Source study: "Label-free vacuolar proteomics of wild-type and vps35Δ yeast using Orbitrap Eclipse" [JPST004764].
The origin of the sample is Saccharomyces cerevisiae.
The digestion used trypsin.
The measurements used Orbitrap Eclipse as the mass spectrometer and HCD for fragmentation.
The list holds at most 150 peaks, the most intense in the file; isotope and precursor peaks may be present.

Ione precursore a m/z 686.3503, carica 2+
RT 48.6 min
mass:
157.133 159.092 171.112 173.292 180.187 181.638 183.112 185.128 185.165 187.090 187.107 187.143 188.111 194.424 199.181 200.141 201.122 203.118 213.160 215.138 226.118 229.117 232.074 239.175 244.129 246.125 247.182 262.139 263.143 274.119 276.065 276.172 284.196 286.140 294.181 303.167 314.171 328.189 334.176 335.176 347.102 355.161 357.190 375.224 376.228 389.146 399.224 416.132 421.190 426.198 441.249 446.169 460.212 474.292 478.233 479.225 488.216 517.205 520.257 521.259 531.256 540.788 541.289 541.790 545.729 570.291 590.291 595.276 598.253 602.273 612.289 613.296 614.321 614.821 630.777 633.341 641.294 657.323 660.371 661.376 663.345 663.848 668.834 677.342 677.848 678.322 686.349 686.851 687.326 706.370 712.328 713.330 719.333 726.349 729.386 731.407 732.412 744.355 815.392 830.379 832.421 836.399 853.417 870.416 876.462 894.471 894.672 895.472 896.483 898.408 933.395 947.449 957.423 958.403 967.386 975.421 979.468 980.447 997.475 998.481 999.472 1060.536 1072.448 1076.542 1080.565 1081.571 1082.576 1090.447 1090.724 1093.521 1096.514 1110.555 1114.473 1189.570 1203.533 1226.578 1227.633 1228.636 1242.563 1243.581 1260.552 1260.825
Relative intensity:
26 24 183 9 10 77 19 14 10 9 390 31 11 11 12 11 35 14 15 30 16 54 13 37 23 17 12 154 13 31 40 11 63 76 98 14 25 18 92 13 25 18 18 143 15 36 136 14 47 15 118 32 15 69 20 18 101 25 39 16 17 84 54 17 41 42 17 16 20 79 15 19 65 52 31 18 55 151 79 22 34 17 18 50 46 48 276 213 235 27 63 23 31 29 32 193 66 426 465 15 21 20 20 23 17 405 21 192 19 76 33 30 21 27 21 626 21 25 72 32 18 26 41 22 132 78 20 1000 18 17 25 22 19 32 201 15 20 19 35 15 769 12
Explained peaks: 262.14 y2, 375.22 y3, 474.29 y4, 660.37 y5, 731.41 y6, 894.47 y7, 1080.57 y8, 540.79 y8(2+), 1227.63 y9, 614.32 y9(2+), 478.23 b4, 641.29 b5, 712.33 b6, 898.41 b7, 997.48 b8, 1110.56 b9, 613.30 b10(2+), 244.13 y2-18, 876.46 y7-18, 274.12 b3-18, 979.47 b8-18, 980.45 b8-17, 870.42 a7, 677.34 p-18(2+), 686.35 p(2+), 357.19 int. AWV, 421.19 int. YAW, 520.26 int. YAWV, 159.09 imm. W, 263.14 y2+i, 376.23 y3+i, 521.26 int. YAWV+i, 541.29 y8(2+)+i, 541.79 y8(2+)+2i, 614.82 y9(2+)+i, 661.38 y5+i, 677.85 p-18(2+)+i, 686.85 p(2+)+i, 713.33 b6+i, 732.41 y6+i, 895.47 y7+i, 896.48 y7+2i, 998.48 b8+i, 1081.57 y8+i, 1082.58 y8+2i, 1228.64 y9+i
Ranking:
* GSFK[+58.0055]YAWVLDK [0.75]
* anything else [0.25]
Neutral mass: 1370.686 Da